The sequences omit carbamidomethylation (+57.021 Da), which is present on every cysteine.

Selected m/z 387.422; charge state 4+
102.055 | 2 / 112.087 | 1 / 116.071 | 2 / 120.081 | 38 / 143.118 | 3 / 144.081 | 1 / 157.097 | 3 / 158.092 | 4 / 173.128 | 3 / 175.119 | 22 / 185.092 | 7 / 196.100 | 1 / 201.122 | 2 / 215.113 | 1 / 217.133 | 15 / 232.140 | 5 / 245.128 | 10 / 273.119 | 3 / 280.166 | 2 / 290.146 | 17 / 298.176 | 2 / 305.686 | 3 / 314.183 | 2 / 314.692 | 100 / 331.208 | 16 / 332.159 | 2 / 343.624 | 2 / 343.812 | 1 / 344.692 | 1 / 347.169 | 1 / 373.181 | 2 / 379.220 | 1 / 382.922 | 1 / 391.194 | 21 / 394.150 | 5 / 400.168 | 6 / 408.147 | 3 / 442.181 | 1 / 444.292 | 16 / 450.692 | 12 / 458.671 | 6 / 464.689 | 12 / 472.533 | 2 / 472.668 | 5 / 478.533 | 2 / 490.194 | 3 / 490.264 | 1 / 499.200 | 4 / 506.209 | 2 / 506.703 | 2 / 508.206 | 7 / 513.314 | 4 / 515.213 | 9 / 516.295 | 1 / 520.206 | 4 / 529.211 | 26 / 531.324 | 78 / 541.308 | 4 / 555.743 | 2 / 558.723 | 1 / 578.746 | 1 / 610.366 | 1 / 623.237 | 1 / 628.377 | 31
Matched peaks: immonium E at 102.055; immonium R-NH3 at 112.087; immonium F at 120.081; a2 at 143.118; y1-NH3 at 158.092; y1 at 175.119; y3++ at 196.100; y2-NH3 at 273.119; y2 at 290.146; y3-H2O at 373.181; prec-H2O++++ at 382.922; y3 at 391.194; y4 at 490.264; y10-H2O++ at 623.237
Proposed peptide: IGIFSENEEVTDR + a calcium ion in place of two protons (+37.947 Da) (site open) - low
Measured neutral mass: 1545.659 Da

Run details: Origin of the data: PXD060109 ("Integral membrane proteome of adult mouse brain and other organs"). Species sampled: Mus musculus. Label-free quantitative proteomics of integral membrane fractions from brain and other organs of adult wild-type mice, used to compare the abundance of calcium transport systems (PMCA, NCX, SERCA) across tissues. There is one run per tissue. Experimental condition: genotype: wild type; material: skeletal muscle; extract: integral membrane fraction (carbonate-extracted); time: adult. The digesting enzyme was trypsin.